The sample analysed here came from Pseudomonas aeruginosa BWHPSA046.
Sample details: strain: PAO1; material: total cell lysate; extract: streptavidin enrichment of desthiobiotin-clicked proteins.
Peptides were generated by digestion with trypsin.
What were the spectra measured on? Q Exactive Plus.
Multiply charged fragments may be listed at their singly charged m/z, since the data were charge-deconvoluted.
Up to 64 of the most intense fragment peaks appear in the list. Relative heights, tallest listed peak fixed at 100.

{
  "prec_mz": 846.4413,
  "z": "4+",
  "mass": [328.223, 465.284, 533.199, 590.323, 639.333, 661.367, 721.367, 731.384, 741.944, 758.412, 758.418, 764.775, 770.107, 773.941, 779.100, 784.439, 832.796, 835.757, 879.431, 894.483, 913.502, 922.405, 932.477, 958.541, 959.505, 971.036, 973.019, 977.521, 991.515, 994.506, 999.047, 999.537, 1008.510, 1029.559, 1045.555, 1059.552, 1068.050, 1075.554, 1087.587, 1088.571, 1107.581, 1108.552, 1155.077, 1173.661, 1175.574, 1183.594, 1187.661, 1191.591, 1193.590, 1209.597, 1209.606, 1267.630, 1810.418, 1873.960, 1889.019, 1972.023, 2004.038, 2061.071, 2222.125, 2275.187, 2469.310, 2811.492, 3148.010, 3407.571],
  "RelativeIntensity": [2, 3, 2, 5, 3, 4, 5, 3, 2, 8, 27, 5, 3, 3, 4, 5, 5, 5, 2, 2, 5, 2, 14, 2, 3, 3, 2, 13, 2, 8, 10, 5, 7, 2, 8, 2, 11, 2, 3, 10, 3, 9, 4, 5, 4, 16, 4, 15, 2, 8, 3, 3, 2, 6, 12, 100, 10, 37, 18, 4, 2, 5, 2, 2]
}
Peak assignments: 590.323 y5, 661.367 y6, 758.418 y7, 932.477 y9, 1045.555 y10, 1173.661 y11, 773.941 y14^2, 1889.019 y17, 2061.071 y18, 1087.587 y19^2, 2275.187 y20, 328.223 b3, 465.284 b4, 994.506 b9, 1108.552 b10, 1209.597 b11, 1191.591 b11-18
Potential peptides: {"IITHPNFNGNTLD[Carbamidomethyl]NDIM[Oxidation]LIKLSSPATLNSR": 0.30, "IITHPNFNGNTLDND[Carbamidomethyl]IM[Oxidation]LIKLSSPATLNSR": 0.05}
These differ only in where the modification sits.
Neutral mass: 3381.736 Da